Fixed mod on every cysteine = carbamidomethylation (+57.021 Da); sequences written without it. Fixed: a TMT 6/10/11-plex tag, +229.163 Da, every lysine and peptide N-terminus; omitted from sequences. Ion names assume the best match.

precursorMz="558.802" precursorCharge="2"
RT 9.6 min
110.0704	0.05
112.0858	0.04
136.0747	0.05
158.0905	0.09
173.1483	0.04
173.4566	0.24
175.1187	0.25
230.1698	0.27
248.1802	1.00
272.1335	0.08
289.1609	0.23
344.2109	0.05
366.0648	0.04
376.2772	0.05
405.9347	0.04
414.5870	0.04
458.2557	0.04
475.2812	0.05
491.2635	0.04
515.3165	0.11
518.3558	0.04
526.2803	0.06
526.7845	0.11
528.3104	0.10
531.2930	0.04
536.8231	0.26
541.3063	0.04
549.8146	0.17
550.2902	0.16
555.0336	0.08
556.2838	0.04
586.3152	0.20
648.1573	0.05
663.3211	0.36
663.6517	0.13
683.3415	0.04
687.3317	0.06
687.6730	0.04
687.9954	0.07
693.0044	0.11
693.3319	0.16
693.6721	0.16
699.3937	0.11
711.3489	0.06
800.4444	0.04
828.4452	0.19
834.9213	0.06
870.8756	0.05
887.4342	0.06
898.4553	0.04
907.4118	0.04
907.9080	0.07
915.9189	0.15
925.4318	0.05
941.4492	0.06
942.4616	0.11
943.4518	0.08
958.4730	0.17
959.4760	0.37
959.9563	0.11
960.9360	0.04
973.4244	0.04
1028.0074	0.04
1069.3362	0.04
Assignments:
y1 175.1187
y2 289.1609
y4 531.2930
b1 344.2109
b2 458.2557
b3 586.3152
b4 699.3937
b5 828.4452
y1-NH3 158.0905
y2-NH3 272.1335
a5 800.4444
prec-NH3++ 550.2902
imm. R-NH3 112.0858
cleaved tag 230.1698
Peptide call: NNQIENR - very strong
Mods: only the fixed ones
Formula: C42[13C]4H78N15[15N]O16
Monoisotopic mass: 1115.5886 Da
Explained intensity: 25%
Bond coverage: 6 of 6
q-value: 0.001
Neutral mass: 1115.589 Da
Stretches of unproven order: none

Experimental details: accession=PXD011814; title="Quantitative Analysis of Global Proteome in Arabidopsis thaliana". Origin (species): Arabidopsis thaliana. Sample conditions: material: seedling. Peptides were produced with trypsin as the protease. Acquisition details: instrument Q Exactive, fragmentation HCD.